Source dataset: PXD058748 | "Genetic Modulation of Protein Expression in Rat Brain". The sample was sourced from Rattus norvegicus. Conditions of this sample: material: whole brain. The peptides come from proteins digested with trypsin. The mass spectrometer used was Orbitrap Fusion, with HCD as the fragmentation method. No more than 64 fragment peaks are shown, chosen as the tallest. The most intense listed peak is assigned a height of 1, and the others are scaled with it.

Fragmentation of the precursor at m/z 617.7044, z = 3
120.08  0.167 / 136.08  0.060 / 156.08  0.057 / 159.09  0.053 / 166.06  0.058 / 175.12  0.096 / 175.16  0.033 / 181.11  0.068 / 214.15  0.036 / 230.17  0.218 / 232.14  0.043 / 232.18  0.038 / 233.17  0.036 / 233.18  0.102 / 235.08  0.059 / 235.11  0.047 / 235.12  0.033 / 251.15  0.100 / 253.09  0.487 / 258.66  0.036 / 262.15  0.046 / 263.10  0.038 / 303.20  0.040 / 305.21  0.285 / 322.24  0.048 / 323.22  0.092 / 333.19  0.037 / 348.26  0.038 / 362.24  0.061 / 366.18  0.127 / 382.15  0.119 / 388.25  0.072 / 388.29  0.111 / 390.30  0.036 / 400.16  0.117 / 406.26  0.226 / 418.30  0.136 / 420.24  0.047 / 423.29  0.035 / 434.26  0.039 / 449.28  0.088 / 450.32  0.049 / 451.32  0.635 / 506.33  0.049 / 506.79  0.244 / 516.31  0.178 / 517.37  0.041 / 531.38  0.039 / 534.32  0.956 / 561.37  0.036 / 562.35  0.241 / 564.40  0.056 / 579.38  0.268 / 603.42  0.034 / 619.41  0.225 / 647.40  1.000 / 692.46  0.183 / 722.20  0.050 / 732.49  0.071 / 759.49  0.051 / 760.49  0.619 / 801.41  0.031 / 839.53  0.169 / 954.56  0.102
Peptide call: [+304.2071]-TQIIHDFLQK[+304.2071] 99%
Precursor error: +0.1 ppm
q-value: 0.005
Order taken from the database: none
Matched peaks: imm. F (120.08) | internal-DF-CO (235.11) | internal-IH (251.15) | internal-HD (253.09) | internal-DF (263.10) | tag ion (305.21) | internal-IHD (366.18) | internal-HDF (400.16) | b1 (406.26) | b5^2 (449.28) | y1 (451.32) | a2 (506.33) | b6^2 (506.79) | b2-H2O (516.31) | b2 (534.32) | y2-H2O (561.37) | y2-NH3 (562.35) | y2 (579.38) | a3 (619.41) | b3 (647.40) | y3 (692.46) | a4 (732.49) | b4 (760.49) | y4 (839.53) | y5 (954.56)